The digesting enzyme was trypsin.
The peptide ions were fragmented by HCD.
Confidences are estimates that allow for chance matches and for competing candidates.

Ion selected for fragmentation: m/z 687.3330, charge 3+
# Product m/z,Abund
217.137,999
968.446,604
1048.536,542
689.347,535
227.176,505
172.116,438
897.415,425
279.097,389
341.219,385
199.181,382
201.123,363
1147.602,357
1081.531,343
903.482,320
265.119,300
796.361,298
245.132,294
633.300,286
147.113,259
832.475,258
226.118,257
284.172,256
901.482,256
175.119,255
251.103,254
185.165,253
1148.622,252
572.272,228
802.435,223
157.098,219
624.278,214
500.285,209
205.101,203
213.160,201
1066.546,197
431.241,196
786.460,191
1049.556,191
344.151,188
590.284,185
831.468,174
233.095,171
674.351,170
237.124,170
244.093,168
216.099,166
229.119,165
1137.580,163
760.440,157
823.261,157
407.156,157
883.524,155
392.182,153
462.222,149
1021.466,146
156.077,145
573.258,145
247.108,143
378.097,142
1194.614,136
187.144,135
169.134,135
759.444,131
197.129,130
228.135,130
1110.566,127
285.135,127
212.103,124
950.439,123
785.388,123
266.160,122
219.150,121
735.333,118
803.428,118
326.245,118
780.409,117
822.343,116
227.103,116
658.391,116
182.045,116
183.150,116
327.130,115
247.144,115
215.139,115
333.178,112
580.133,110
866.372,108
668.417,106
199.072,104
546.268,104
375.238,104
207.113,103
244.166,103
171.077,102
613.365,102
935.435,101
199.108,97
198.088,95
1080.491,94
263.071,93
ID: MLYDQSQLLATYSDFHK (high, 99%)
PTMs: none; Molecular formula: C93H138N22O29S; Cleavages seen: 11 of 16; Order taken from the database: M1-L2, Y3-Q7
Fragment assignments:
217.137 a2
968.446 y8
897.415 y7
1081.531 y9
796.361 y6
245.132 b2
633.300 y5
147.113 y1
284.172 y2
431.241 y3
407.156 int YDQ
392.182 int LYD
1194.614 y10
950.439 y8-H2O
266.160 y2-H2O
866.372 b7
546.268 y4
Probably mixed in: TMEGDC[+57.0215]EVAYTIVQEGEK (3+), giving b2 233.095, y3 333.178, y4 462.222, y6 689.347, y7 802.435, b7 823.261, y8 903.482, y9 1066.546, y10 1137.580